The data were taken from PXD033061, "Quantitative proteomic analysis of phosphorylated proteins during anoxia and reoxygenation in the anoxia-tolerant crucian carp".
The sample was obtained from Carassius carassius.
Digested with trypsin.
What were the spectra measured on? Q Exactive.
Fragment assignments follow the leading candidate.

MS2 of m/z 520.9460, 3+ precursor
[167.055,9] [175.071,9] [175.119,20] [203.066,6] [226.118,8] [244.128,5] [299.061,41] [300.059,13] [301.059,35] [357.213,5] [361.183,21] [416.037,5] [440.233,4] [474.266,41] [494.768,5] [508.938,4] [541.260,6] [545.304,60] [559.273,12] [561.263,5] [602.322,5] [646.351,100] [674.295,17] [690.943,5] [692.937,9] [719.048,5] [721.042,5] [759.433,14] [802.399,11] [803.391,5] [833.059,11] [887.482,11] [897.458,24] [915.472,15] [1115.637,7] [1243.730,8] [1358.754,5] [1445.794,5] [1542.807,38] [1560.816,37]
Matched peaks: y(6) at 646.351, y(5) at 545.304, y(4) at 474.266, parent at 1560.816, b(8)-18 at 897.458, y(3) at 361.183, y(1) at 175.119, b(6) at 674.295, b(8) at 915.472, y(7) at 759.433, b(5) at 559.273, a(8) at 887.482, b(7) at 802.399, a(2) at 175.071, y(11) at 1243.730, y(10) at 1115.637, b(5)-18 at 541.260, b(2) at 203.066, y(13) at 1445.794, int(DK) at 244.128, y(12) at 1358.754, int(DKL) at 357.213
Top candidate: DSDKLDKLTALADR
How sure: 99%
Alternative assignments: nothing close
Modifications: none
Formula: C65H113N19O25
Theoretical neutral mass: 1559.8155 Da
Explained intensity: 68%
Cleavages seen: 12 of 13
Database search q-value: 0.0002
Measured neutral mass: 1559.816 Da